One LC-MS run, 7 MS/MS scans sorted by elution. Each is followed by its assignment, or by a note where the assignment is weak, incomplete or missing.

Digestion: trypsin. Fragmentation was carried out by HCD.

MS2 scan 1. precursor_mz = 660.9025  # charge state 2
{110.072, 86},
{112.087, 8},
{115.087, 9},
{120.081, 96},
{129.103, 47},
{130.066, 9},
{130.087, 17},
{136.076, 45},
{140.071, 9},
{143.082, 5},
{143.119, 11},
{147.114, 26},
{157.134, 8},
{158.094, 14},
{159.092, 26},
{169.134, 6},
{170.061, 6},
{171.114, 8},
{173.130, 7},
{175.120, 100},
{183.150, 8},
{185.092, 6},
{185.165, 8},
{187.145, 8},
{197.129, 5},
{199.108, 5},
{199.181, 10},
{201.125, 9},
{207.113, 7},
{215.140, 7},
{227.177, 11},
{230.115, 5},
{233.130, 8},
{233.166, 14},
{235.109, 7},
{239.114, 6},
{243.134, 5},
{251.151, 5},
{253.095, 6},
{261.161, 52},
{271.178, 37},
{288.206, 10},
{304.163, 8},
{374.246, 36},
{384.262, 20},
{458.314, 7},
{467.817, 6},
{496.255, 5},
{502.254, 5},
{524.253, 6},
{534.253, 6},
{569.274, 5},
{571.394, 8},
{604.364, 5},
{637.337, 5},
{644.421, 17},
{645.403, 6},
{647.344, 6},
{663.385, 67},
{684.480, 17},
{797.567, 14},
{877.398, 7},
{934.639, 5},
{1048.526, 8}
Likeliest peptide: IGSEHLLLGLLR
Estimated probability: 99%
Calculated monoisotopic mass: 1319.7925 Da
Peak labels:
{110.072, 86} (imm H),
{112.087, 8} (imm R-NH3),
{115.087, 9} (unassigned),
{120.081, 96} (unassigned),
{129.103, 47} (unassigned),
{130.066, 9} (unassigned),
{130.087, 17} (unassigned),
{136.076, 45} (unassigned),
{140.071, 9} (unassigned),
{143.082, 5} (unassigned),
{143.119, 11} (a2),
{147.114, 26} (unassigned),
{157.134, 8} (unassigned),
{158.094, 14} (y1-NH3),
{159.092, 26} (unassigned),
{169.134, 6} (unassigned),
{170.061, 6} (unassigned),
{171.114, 8} (b2),
{173.130, 7} (unassigned),
{175.120, 100} (y1),
{183.150, 8} (unassigned),
{185.092, 6} (unassigned),
{185.165, 8} (unassigned),
{187.145, 8} (unassigned),
{197.129, 5} (unassigned),
{199.108, 5} (unassigned),
{199.181, 10} (unassigned),
{201.125, 9} (unassigned),
{207.113, 7} (unassigned),
{215.140, 7} (unassigned),
{227.177, 11} (unassigned),
{230.115, 5} (unassigned),
{233.130, 8} (unassigned),
{233.166, 14} (unassigned),
{235.109, 7} (unassigned),
{239.114, 6} (unassigned),
{243.134, 5} (unassigned),
{251.151, 5} (unassigned),
{253.095, 6} (unassigned),
{261.161, 52} (unassigned),
{271.178, 37} (y2-NH3),
{288.206, 10} (y2),
{304.163, 8} (unassigned),
{374.246, 36} (unassigned),
{384.262, 20} (y3-NH3),
{458.314, 7} (y4),
{467.817, 6} (y8++),
{496.255, 5} (a5),
{502.254, 5} (unassigned),
{524.253, 6} (b5),
{534.253, 6} (unassigned),
{569.274, 5} (unassigned),
{571.394, 8} (y5),
{604.364, 5} (y11++),
{637.337, 5} (b6),
{644.421, 17} (unassigned),
{645.403, 6} (unassigned),
{647.344, 6} (unassigned),
{663.385, 67} (unassigned),
{684.480, 17} (y6),
{797.567, 14} (y7),
{877.398, 7} (unassigned),
{934.639, 5} (y8),
{1048.526, 8} (unassigned)

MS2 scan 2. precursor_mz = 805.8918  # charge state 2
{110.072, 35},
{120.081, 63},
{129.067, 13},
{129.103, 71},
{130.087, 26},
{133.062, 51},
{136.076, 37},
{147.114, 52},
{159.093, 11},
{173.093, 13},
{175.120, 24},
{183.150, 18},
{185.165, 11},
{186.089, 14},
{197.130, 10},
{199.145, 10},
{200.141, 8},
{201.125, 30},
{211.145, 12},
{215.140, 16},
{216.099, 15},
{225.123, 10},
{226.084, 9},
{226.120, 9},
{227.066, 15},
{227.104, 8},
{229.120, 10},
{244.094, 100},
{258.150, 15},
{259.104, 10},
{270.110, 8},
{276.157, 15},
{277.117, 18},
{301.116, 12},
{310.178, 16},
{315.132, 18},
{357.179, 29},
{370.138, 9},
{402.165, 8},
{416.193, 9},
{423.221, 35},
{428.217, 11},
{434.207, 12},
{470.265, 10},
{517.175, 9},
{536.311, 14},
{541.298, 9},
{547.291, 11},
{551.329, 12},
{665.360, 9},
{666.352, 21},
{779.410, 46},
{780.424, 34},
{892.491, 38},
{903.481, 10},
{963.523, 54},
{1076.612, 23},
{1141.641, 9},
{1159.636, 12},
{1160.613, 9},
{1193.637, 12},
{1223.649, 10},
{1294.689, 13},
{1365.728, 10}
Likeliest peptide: SN(+0.98)GQM(+15.99)LAINEIFEK
Estimated probability: 90%
Other contenders: SNGQ(+0.98)M(+15.99)LAINEIFEK (confidence 5%)
The peaks do not settle the modification site.
Calculated monoisotopic mass: 1609.7658 Da
Peak labels (top candidate):
{110.072, 35} (unassigned),
{120.081, 63} (imm F),
{129.067, 13} (unassigned),
{129.103, 71} (y1-H2O),
{130.087, 26} (y1-NH3),
{133.062, 51} (unassigned),
{136.076, 37} (unassigned),
{147.114, 52} (y1),
{159.093, 11} (unassigned),
{173.093, 13} (unassigned),
{175.120, 24} (unassigned),
{183.150, 18} (unassigned),
{185.165, 11} (unassigned),
{186.089, 14} (unassigned),
{197.130, 10} (unassigned),
{199.145, 10} (unassigned),
{200.141, 8} (unassigned),
{201.125, 30} (unassigned),
{211.145, 12} (unassigned),
{215.140, 16} (unassigned),
{216.099, 15} (unassigned),
{225.123, 10} (unassigned),
{226.084, 9} (unassigned),
{226.120, 9} (unassigned),
{227.066, 15} (unassigned),
{227.104, 8} (unassigned),
{229.120, 10} (unassigned),
{244.094, 100} (unassigned),
{258.150, 15} (y2-H2O),
{259.104, 10} (unassigned),
{270.110, 8} (unassigned),
{276.157, 15} (y2),
{277.117, 18} (unassigned),
{301.116, 12} (internal N(+0.98)GQ),
{310.178, 16} (unassigned),
{315.132, 18} (unassigned),
{357.179, 29} (internal INE),
{370.138, 9} (b4-H2O),
{402.165, 8} (unassigned),
{416.193, 9} (unassigned),
{423.221, 35} (y3),
{428.217, 11} (internal AINE),
{434.207, 12} (unassigned),
{470.265, 10} (internal INEI),
{517.175, 9} (b5-H2O),
{536.311, 14} (y4),
{541.298, 9} (unassigned),
{547.291, 11} (unassigned),
{551.329, 12} (unassigned),
{665.360, 9} (y5),
{666.352, 21} (unassigned),
{779.410, 46} (y6),
{780.424, 34} (unassigned),
{892.491, 38} (y7),
{903.481, 10} (unassigned),
{963.523, 54} (y8),
{1076.612, 23} (y9),
{1141.641, 9} (unassigned),
{1159.636, 12} (unassigned),
{1160.613, 9} (unassigned),
{1193.637, 12} (unassigned),
{1223.649, 10} (y10),
{1294.689, 13} (unassigned),
{1365.728, 10} (unassigned)

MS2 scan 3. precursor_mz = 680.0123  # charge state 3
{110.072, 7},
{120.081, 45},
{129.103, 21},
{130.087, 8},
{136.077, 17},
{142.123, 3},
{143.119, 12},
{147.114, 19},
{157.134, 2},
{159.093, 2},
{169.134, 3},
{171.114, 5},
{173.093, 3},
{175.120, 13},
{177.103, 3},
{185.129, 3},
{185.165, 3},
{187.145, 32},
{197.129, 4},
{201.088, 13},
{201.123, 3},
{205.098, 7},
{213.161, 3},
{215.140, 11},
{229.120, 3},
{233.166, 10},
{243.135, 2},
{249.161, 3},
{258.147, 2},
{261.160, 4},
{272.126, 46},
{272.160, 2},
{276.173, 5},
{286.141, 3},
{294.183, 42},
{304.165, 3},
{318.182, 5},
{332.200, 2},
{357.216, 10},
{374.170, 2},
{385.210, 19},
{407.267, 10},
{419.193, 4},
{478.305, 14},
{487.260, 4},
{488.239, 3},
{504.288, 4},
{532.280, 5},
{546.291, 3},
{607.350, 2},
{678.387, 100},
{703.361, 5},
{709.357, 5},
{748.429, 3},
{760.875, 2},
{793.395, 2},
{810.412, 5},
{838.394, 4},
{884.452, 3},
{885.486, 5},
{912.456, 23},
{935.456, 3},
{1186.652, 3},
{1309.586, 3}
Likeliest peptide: TLGFVDLLRDDFVEQDR
Estimated probability: 90%
Calculated monoisotopic mass: 2037.0167 Da
Peak labels:
{110.072, 7} (unassigned),
{120.081, 45} (imm F),
{129.103, 21} (unassigned),
{130.087, 8} (unassigned),
{136.077, 17} (unassigned),
{142.123, 3} (unassigned),
{143.119, 12} (unassigned),
{147.114, 19} (unassigned),
{157.134, 2} (unassigned),
{159.093, 2} (unassigned),
{169.134, 3} (unassigned),
{171.114, 5} (unassigned),
{173.093, 3} (unassigned),
{175.120, 13} (y1),
{177.103, 3} (unassigned),
{185.129, 3} (unassigned),
{185.165, 3} (unassigned),
{187.145, 32} (a2),
{197.129, 4} (b2-H2O),
{201.088, 13} (unassigned),
{201.123, 3} (unassigned),
{205.098, 7} (unassigned),
{213.161, 3} (unassigned),
{215.140, 11} (b2),
{229.120, 3} (unassigned),
{233.166, 10} (unassigned),
{243.135, 2} (unassigned),
{249.161, 3} (unassigned),
{258.147, 2} (unassigned),
{261.160, 4} (unassigned),
{272.126, 46} (unassigned),
{272.160, 2} (b3),
{276.173, 5} (unassigned),
{286.141, 3} (unassigned),
{294.183, 42} (unassigned),
{304.165, 3} (internal GFV),
{318.182, 5} (internal LGF),
{332.200, 2} (unassigned),
{357.216, 10} (unassigned),
{374.170, 2} (unassigned),
{385.210, 19} (unassigned),
{407.267, 10} (unassigned),
{419.193, 4} (internal GFVD),
{478.305, 14} (unassigned),
{487.260, 4} (unassigned),
{488.239, 3} (unassigned),
{504.288, 4} (unassigned),
{532.280, 5} (unassigned),
{546.291, 3} (unassigned),
{607.350, 2} (unassigned),
{678.387, 100} (unassigned),
{703.361, 5} (y11++),
{709.357, 5} (unassigned),
{748.429, 3} (unassigned),
{760.875, 2} (y12++),
{793.395, 2} (y6),
{810.412, 5} (y13++),
{838.394, 4} (unassigned),
{884.452, 3} (unassigned),
{885.486, 5} (unassigned),
{912.456, 23} (y15++),
{935.456, 3} (unassigned),
{1186.652, 3} (unassigned),
{1309.586, 3} (unassigned)

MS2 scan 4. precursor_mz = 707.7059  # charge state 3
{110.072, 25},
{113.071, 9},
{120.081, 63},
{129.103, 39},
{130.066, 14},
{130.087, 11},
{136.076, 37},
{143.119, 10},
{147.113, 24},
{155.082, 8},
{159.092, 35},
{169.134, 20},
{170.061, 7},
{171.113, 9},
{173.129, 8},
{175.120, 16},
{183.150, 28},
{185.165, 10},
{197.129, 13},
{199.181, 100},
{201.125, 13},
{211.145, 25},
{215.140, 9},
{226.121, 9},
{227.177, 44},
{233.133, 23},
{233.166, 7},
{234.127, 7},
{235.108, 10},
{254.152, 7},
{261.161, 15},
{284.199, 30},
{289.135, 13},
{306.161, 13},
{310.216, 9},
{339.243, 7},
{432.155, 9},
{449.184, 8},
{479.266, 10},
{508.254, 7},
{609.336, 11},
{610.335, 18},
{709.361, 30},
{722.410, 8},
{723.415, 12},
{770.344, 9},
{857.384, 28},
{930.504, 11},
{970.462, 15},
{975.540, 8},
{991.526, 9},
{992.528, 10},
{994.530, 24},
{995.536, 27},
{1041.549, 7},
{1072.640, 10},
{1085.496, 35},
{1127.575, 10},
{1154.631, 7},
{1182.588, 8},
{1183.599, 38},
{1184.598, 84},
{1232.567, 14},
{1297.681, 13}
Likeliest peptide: M(+15.99)LNEDELREAVLLVFANK selected as M+1
Estimated probability: 30%
Other contenders: none of these (confidence 70%)
Peak labels:
{110.072, 25} (unassigned),
{113.071, 9} (unassigned),
{120.081, 63} (imm F),
{129.103, 39} (y1-H2O),
{130.066, 14} (unassigned),
{130.087, 11} (y1-NH3),
{136.076, 37} (unassigned),
{143.119, 10} (unassigned),
{147.113, 24} (y1),
{155.082, 8} (unassigned),
{159.092, 35} (unassigned),
{169.134, 20} (unassigned),
{170.061, 7} (unassigned),
{171.113, 9} (unassigned),
{173.129, 8} (unassigned),
{175.120, 16} (unassigned),
{183.150, 28} (unassigned),
{185.165, 10} (unassigned),
{197.129, 13} (b2-CH4SO),
{199.181, 100} (unassigned),
{201.125, 13} (unassigned),
{211.145, 25} (unassigned),
{215.140, 9} (unassigned),
{226.121, 9} (unassigned),
{227.177, 44} (unassigned),
{233.133, 23} (a2),
{233.166, 7} (unassigned),
{234.127, 7} (unassigned),
{235.108, 10} (unassigned),
{254.152, 7} (unassigned),
{261.161, 15} (y2),
{284.199, 30} (unassigned),
{289.135, 13} (unassigned),
{306.161, 13} (unassigned),
{310.216, 9} (unassigned),
{339.243, 7} (unassigned),
{432.155, 9} (unassigned),
{449.184, 8} (unassigned),
{479.266, 10} (y4),
{508.254, 7} (unassigned),
{609.336, 11} (unassigned),
{610.335, 18} (unassigned),
{709.361, 30} (unassigned),
{722.410, 8} (unassigned),
{723.415, 12} (unassigned),
{770.344, 9} (unassigned),
{857.384, 28} (unassigned),
{930.504, 11} (y16++),
{970.462, 15} (unassigned),
{975.540, 8} (unassigned),
{991.526, 9} (unassigned),
{992.528, 10} (unassigned),
{994.530, 24} (unassigned),
{995.536, 27} (unassigned),
{1041.549, 7} (unassigned),
{1072.640, 10} (unassigned),
{1085.496, 35} (unassigned),
{1127.575, 10} (unassigned),
{1154.631, 7} (unassigned),
{1182.588, 8} (unassigned),
{1183.599, 38} (unassigned),
{1184.598, 84} (unassigned),
{1232.567, 14} (unassigned),
{1297.681, 13} (unassigned)

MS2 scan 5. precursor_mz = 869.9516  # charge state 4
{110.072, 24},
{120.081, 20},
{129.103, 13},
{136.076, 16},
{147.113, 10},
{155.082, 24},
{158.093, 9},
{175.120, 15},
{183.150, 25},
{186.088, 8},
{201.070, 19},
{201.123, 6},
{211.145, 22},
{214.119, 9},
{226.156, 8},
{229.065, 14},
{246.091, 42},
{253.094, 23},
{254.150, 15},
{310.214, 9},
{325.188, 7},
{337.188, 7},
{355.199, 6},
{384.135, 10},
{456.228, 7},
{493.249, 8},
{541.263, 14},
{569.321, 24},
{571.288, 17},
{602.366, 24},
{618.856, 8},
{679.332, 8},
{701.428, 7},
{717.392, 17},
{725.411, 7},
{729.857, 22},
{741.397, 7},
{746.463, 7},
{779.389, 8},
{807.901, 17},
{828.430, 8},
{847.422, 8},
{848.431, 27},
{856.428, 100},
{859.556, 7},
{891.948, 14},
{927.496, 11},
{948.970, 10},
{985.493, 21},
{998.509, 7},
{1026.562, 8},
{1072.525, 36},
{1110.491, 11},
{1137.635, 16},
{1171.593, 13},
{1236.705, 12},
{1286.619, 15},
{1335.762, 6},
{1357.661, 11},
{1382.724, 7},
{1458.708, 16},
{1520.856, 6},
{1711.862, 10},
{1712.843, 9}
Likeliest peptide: MNPLVSVLHLYDVVNAPGVTADVSHMDTGAVVR
Estimated probability: 75%
Other contenders: none of these (confidence 25%)
Peak labels:
{110.072, 24} (imm H),
{120.081, 20} (unassigned),
{129.103, 13} (unassigned),
{136.076, 16} (imm Y),
{147.113, 10} (unassigned),
{155.082, 24} (internal PG),
{158.093, 9} (y1-NH3),
{175.120, 15} (y1),
{183.150, 25} (internal PL-CO),
{186.088, 8} (internal NA),
{201.070, 19} (unassigned),
{201.123, 6} (internal VT),
{211.145, 22} (internal PL),
{214.119, 9} (internal VN),
{226.156, 8} (unassigned),
{229.065, 14} (b2-NH3),
{246.091, 42} (b2),
{253.094, 23} (unassigned),
{254.150, 15} (internal PGV),
{310.214, 9} (internal PLV),
{325.188, 7} (internal NPL),
{337.188, 7} (unassigned),
{355.199, 6} (internal PGVT),
{384.135, 10} (internal HMD),
{456.228, 7} (b4),
{493.249, 8} (y9++),
{541.263, 14} (internal PGVTAD),
{569.321, 24} (unassigned),
{571.288, 17} (y17+++),
{602.366, 24} (y6),
{618.856, 8} (unassigned),
{679.332, 8} (y13++),
{701.428, 7} (unassigned),
{717.392, 17} (y7),
{725.411, 7} (unassigned),
{729.857, 22} (y14++),
{741.397, 7} (b7),
{746.463, 7} (unassigned),
{779.389, 8} (y15++),
{807.901, 17} (y16++),
{828.430, 8} (unassigned),
{847.422, 8} (y17-H2O++),
{848.431, 27} (y8),
{856.428, 100} (y17++),
{859.556, 7} (unassigned),
{891.948, 14} (y18++),
{927.496, 11} (unassigned),
{948.970, 10} (y19++),
{985.493, 21} (y9),
{998.509, 7} (y20++),
{1026.562, 8} (unassigned),
{1072.525, 36} (y10),
{1110.491, 11} (unassigned),
{1137.635, 16} (unassigned),
{1171.593, 13} (y11),
{1236.705, 12} (unassigned),
{1286.619, 15} (y12),
{1335.762, 6} (unassigned),
{1357.661, 11} (y13),
{1382.724, 7} (b12),
{1458.708, 16} (y14),
{1520.856, 6} (unassigned),
{1711.862, 10} (y17),
{1712.843, 9} (unassigned)

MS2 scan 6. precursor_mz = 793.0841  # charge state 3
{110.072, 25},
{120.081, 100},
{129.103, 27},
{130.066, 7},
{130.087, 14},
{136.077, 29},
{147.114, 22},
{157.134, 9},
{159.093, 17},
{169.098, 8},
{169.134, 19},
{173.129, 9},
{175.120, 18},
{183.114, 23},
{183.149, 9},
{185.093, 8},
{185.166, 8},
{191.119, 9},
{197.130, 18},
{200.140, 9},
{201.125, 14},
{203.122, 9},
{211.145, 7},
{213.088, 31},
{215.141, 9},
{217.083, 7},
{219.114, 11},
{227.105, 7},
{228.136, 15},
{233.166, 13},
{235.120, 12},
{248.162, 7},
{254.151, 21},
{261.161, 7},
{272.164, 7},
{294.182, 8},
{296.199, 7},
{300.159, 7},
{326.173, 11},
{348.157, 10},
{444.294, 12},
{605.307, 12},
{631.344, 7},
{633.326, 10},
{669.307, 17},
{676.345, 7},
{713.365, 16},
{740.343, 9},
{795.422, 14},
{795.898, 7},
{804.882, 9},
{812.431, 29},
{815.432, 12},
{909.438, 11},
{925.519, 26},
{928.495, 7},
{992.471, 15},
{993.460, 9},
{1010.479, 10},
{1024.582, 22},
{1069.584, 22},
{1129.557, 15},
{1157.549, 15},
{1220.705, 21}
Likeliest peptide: RMPTFFETFPVVLVD(-18.01)GDGIVR
Estimated probability: 45%
Other contenders: RMPTFFETFPVVLVDGD(-18.01)GIVR (confidence 45%)
The peaks do not settle the modification site.
Peak labels (top candidate):
{110.072, 25} (unassigned),
{120.081, 100} (imm F),
{129.103, 27} (unassigned),
{130.066, 7} (unassigned),
{130.087, 14} (unassigned),
{136.077, 29} (unassigned),
{147.114, 22} (unassigned),
{157.134, 9} (unassigned),
{159.093, 17} (unassigned),
{169.098, 8} (unassigned),
{169.134, 19} (unassigned),
{173.129, 9} (unassigned),
{175.120, 18} (y1),
{183.114, 23} (unassigned),
{183.149, 9} (unassigned),
{185.093, 8} (unassigned),
{185.166, 8} (unassigned),
{191.119, 9} (unassigned),
{197.130, 18} (unassigned),
{200.140, 9} (unassigned),
{201.125, 14} (unassigned),
{203.122, 9} (unassigned),
{211.145, 7} (unassigned),
{213.088, 31} (unassigned),
{215.141, 9} (unassigned),
{217.083, 7} (unassigned),
{219.114, 11} (unassigned),
{227.105, 7} (unassigned),
{228.136, 15} (unassigned),
{233.166, 13} (unassigned),
{235.120, 12} (b4-NH3++),
{248.162, 7} (unassigned),
{254.151, 21} (unassigned),
{261.161, 7} (unassigned),
{272.164, 7} (unassigned),
{294.182, 8} (unassigned),
{296.199, 7} (internal PVV),
{300.159, 7} (y6-NH3++),
{326.173, 11} (unassigned),
{348.157, 10} (unassigned),
{444.294, 12} (y4),
{605.307, 12} (unassigned),
{631.344, 7} (unassigned),
{633.326, 10} (b5),
{669.307, 17} (unassigned),
{676.345, 7} (unassigned),
{713.365, 16} (y7),
{740.343, 9} (unassigned),
{795.422, 14} (unassigned),
{795.898, 7} (unassigned),
{804.882, 9} (unassigned),
{812.431, 29} (y8),
{815.432, 12} (unassigned),
{909.438, 11} (b7),
{925.519, 26} (y9),
{928.495, 7} (unassigned),
{992.471, 15} (b8-H2O),
{993.460, 9} (b8-NH3),
{1010.479, 10} (b8),
{1024.582, 22} (y10),
{1069.584, 22} (unassigned),
{1129.557, 15} (a9),
{1157.549, 15} (b9),
{1220.705, 21} (y12)

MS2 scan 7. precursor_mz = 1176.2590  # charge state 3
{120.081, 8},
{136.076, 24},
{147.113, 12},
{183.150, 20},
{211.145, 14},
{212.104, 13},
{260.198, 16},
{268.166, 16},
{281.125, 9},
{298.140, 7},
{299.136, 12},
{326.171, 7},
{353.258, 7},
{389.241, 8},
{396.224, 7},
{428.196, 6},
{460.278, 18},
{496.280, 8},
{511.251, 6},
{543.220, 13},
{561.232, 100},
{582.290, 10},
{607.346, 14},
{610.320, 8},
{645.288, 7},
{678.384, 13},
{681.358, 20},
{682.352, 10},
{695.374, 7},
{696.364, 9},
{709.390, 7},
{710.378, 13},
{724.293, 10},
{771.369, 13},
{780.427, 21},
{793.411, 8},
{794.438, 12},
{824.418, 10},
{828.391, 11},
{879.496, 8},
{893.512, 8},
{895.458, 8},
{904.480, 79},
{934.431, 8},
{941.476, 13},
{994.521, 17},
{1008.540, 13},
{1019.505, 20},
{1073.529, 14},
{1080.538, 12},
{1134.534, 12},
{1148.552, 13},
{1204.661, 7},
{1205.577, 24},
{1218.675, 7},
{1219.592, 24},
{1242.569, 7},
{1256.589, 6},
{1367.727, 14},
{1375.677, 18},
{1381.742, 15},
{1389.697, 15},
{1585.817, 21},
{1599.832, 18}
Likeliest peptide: none found